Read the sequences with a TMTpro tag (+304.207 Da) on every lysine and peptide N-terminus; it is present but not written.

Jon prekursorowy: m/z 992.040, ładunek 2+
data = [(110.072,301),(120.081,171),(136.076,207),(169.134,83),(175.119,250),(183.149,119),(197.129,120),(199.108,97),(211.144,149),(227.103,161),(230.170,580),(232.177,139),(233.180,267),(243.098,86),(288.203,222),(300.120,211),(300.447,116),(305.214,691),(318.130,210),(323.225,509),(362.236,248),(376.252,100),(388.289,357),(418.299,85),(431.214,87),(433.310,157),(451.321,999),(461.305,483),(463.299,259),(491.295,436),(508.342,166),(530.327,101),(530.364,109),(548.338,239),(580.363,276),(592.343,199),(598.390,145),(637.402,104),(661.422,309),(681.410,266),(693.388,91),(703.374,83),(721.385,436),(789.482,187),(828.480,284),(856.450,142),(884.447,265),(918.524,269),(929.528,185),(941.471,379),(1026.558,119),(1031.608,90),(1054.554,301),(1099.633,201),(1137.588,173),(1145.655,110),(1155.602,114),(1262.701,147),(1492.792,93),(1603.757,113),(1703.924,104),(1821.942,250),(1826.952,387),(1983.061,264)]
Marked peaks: 120.081 = imm. F, 136.076 = imm. Y, 305.214 = whole tag, 433.310 = y1-H2O, 451.321 = y1, 463.299 = a1, 491.295 = b1, 580.363 = y2, 592.343 = b2, 681.410 = y3, 693.388 = a3, 703.374 = b3-H2O, 721.385 = b3, 828.480 = y4, 856.450 = a4, 884.447 = b4, 929.528 = y5, 941.471 = b5, 1026.558 = a6, 1054.554 = b6, 1099.633 = y7, 1137.588 = b7-H2O, 1155.602 = b7, 1262.701 = y8, 1492.792 = y10
Proposed sequence: WTEYGLTFTEK
Reliability: secure
Mods: only the fixed ones; Molecular formula: C81[13C]14H141N15[15N]4O26; Monoisotopic mass: 1982.0646 Da; Bond coverage: 10 of 10; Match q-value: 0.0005

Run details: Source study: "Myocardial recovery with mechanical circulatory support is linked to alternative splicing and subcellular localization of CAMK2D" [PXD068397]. Organism: Homo sapiens. The digestion used trypsin. The mass spectrometer used for acquisition was Q Exactive HF-X. Fragment peaks have been charge-reduced to 1+ wherever their charge could be determined.